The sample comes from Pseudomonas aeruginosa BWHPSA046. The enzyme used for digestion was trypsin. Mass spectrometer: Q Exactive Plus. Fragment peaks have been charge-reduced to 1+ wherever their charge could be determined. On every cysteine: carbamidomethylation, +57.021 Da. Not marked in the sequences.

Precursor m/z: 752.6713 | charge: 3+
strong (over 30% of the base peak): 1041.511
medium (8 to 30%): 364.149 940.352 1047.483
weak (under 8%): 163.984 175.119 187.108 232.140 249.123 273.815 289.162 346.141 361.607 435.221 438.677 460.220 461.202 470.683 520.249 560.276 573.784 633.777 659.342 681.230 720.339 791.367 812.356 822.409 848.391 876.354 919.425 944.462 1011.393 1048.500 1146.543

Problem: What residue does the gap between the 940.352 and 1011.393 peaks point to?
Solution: The gap amounts to 71.041; the matching residue is alanine (A) at residue mass 71.037.

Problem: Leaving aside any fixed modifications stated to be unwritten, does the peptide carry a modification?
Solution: Yes, it carries cyclisation to pyroglutamate on the N-terminus, oxidation on M18 and oxidation on M19.

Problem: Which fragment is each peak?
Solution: {"y1": 175.119, "y2": 232.140, "y8-CH4SO++": 438.677, "b10++": 460.220, "y8++": 470.683, "b5": 520.249, "b12++": 573.784, "b7": 720.339, "b8": 791.367, "b9": 848.391, "y8-CH4SO": 876.354, "b10": 919.425, "y8": 940.352, "y9": 1011.393, "b11": 1047.483, "b12": 1146.543}

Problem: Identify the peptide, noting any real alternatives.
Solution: (-17.03)-QALSHAEAGAQVVAPSDM(+15.99)M(+15.99)DGR
How sure: 98%

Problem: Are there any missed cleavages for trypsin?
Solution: None.